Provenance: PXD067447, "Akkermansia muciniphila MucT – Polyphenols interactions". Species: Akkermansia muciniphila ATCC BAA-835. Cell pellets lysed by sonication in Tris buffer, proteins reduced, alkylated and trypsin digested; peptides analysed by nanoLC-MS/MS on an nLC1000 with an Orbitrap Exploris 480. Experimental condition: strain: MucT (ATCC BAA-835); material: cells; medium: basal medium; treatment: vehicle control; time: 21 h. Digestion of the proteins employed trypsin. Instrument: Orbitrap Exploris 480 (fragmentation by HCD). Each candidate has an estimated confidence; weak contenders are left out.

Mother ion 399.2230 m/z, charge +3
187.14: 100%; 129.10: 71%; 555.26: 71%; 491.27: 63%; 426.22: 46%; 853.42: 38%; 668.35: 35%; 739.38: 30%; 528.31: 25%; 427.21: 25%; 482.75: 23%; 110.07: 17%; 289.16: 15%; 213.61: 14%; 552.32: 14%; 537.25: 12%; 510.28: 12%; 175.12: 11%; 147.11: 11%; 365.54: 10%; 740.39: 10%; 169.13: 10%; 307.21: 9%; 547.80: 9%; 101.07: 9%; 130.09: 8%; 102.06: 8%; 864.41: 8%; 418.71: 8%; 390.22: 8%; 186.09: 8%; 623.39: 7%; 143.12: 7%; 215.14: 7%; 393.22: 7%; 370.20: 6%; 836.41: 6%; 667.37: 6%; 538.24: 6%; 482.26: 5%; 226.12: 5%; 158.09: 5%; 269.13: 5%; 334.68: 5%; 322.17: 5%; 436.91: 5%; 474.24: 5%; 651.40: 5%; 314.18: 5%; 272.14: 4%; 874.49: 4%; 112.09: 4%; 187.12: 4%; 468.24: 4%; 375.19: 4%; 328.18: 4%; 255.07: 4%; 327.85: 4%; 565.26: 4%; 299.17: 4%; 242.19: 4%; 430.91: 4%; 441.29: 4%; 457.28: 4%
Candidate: TLKNAIEHNR [99%]
PTMs: none
Formula: C50H86N18O16
Precursor error: +0.2 ppm
Explained intensity: 73%
Cleavages seen: 9 of 9
Source protein: DNA polymerase III subunit gamma/tau (dnaX, B2URG8)
Species: Akkermansia muciniphila
Precursor neutral mass: 1194.647 Da
Order not shown by the fragments: none
Marked peaks: {"immonium E": 102.06, "immonium H": 110.07, "immonium R-NH3": 112.09, "y1-NH3": 158.09, "y1": 175.12, "int NA": 186.09, "a2": 187.14, "y3²⁺": 213.61, "b2": 215.14, "int LK": 242.19, "y4-H2O²⁺": 269.13, "y2-NH3": 272.14, "y2": 289.16, "int NAI": 299.17, "int KNA": 314.18, "y8³⁺": 327.85, "y8³⁺ iso1": 328.18, "y5²⁺": 334.68, "y9³⁺": 365.54, "y6²⁺": 370.20, "prec-H2O³⁺": 393.22, "y7-NH3²⁺": 418.71, "y3": 426.22, "y7²⁺": 427.21, "b4": 457.28, "y8-H2O²⁺": 482.26, "y8-NH3²⁺": 482.75, "y8²⁺": 491.27, "b5": 528.31, "y4-H2O": 537.25, "y4-NH3": 538.24, "y9²⁺": 547.80, "y4": 555.26, "b6-H2O": 623.39, "y5": 668.35, "y6": 739.38, "y7-NH3": 836.41, "y7": 853.42}